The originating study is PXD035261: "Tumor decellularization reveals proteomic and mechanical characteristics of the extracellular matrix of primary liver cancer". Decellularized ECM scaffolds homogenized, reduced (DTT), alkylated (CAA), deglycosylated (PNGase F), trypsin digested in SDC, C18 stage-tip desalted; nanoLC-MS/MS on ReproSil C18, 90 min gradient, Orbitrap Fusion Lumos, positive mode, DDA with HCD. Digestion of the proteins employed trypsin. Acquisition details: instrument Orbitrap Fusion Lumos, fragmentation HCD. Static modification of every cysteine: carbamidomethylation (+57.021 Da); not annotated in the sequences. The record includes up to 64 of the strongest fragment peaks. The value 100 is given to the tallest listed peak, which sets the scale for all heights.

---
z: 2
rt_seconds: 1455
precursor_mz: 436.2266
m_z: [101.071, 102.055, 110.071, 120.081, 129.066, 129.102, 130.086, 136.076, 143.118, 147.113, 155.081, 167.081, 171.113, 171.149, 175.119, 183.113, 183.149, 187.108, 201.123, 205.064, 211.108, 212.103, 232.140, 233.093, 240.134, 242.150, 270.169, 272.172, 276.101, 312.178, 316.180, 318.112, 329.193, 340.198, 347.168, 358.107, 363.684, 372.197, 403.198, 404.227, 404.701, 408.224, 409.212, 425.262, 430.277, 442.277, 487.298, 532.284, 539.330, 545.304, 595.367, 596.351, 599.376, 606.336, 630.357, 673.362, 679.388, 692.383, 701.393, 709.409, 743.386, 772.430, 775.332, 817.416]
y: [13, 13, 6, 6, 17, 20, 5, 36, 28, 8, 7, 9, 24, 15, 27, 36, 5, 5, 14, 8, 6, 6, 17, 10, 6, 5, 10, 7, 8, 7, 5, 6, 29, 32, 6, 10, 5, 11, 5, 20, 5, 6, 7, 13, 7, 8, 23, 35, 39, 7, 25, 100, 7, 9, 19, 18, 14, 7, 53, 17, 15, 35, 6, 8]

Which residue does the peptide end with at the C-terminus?
Arginine [R].

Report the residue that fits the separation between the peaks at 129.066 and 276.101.
The peaks are 147.035 apart, matching methionine (M) with oxidation with residue mass 147.035.

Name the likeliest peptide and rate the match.
GAM(ox)GPLGPR, 0.99

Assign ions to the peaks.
{"101.07": "a2", "129.07": "b2", "175.12": "y1", "212.10": "b3-CH4SO", "270.17": "y5 2+", "272.17": "y2", "276.10": "b3", "329.19": "y3", "340.20": "y7-CH4SO 2+", "363.68": "y7-NH3 2+", "372.20": "y7 2+", "404.23": "precursor-CH4SO 2+", "442.28": "y4", "539.33": "y5", "596.35": "y6", "679.39": "y7-CH4SO", "743.39": "y7"}

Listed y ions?
y1, y2, y3, y4, y5, y6 and y7.